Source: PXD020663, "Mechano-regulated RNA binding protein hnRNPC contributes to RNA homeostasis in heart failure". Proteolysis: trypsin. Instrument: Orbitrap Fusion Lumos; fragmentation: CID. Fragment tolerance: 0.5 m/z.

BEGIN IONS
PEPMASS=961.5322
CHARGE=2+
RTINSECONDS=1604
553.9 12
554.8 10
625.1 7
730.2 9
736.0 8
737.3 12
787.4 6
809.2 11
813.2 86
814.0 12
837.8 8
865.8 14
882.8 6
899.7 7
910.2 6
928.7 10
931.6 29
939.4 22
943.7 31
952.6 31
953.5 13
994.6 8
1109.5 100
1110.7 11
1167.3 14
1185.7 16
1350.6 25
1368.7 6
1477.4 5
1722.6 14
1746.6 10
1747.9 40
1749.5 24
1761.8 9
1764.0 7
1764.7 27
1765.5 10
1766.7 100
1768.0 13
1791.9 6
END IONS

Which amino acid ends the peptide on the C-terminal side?
That is arginine (R).

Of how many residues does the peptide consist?
11 residues long.

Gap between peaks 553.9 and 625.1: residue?
Between the peaks lies a gap of 71.2, matching alanine (A), for which the residue mass is 71.0.

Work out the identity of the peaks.
| m/z | ion |
|---|---|
| 553.9 | y4 |
| 625.1 | y5 +A |
| 813.2 | y7 +TS |
| 1185.7 | y10 +EQD |
| 737.3 | b1 +(+304.21)-K(+304.21) |
| 994.6 | b3 +EQ |
| 1109.5 | b4 +D |
| 1368.7 | b7 +TSA |
| 1747.9 | b10 +HLE |
| 910.2 | y8-H2O |
| 1167.3 | y10-H2O |
| 1350.6 | b7-H2O |
| 952.6 | precursor-H2O 2+ |

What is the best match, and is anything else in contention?
(+304.21)-K(+304.21)EQDTSAHLER, 0.98

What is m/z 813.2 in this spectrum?
m/z 813.2 is identified as y7, representing the last 7 residues (TSAHLER), charge 1+.

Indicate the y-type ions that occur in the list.
y4, y5, y7 and y10.

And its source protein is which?
Myosin-2 (MYH2, Q9UKX2), residues 1777 to 1787 (other genes whose proteins hold it: 8).

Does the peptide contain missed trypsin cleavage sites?
After K1; 1 in total.